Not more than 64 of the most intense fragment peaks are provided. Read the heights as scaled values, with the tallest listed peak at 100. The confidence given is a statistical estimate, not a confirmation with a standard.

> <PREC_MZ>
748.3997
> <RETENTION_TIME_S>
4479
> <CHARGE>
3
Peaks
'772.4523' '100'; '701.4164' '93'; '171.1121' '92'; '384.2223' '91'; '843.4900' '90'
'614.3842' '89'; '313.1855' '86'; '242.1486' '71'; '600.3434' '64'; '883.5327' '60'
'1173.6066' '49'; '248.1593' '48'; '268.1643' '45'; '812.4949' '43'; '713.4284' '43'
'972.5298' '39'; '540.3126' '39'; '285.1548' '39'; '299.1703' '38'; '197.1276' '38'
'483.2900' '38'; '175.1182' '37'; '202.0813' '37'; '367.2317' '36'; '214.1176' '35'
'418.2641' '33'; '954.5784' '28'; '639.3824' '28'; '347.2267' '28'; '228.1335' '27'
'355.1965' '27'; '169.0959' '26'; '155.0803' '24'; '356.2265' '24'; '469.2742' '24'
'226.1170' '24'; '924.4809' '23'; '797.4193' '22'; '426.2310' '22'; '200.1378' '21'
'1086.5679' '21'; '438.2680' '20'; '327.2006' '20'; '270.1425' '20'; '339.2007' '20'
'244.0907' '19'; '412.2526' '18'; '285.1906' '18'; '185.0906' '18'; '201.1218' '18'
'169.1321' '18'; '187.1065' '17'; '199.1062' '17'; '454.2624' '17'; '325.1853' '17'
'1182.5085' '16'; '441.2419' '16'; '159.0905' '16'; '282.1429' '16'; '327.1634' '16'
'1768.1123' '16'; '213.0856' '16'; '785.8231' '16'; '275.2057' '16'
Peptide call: AVAAAVGVSGTSVSNEAASPVAVTK
Estimated confidence: 99%
PTMs: none; Molecular formula: C95H163N27O35; Monoisotopic mass: 2242.1805 Da; Intensity explained: 67%; From protein: Sp1 transcription factor (SP1, A0A671Y697); Residues: 635-659; Organism: Sparus aurata; Stretches of unproven order: A1-V2, S9-V13, P20-V21, T24-K25
Peak assignments: y8 at 772.4523; y7 at 701.4164; b2 at 171.1121; b5 at 384.2223; y9 at 843.4900; y6 at 614.3842; b4 at 313.1855; b3 at 242.1486; y12 at 1173.6066; y2 at 248.1593; int PVA at 268.1643; y10 at 972.5298; b7 at 540.3126; int AAVG at 299.1703; int PV at 197.1276; b6 at 483.2900; int SN at 202.0813; int PVAV at 367.2317; int AAA at 214.1176; y4 at 418.2641; b8 at 639.3824; y3 at 347.2267; int AVG at 228.1335; int ASPV at 355.1965; int VS-H2O at 169.0959; a5 at 356.2265; y11 at 1086.5679; int AVGV at 327.2006; int NE at 244.0907; a4 at 285.1906; int SP at 185.0906; y4-NH3^2 at 201.1218; int PV-CO at 169.1321; int VS at 187.1065; int AASP at 327.1634

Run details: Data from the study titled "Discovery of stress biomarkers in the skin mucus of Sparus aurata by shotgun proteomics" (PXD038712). Sample organism: Sparus aurata. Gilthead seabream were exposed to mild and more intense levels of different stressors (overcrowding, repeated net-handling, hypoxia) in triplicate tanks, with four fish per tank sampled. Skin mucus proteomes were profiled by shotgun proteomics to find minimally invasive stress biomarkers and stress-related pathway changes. Conditions of this sample: material: skin mucus; treatment: hypoxia. Proteins were digested with trypsin. Mass spectrometer: Q Exactive.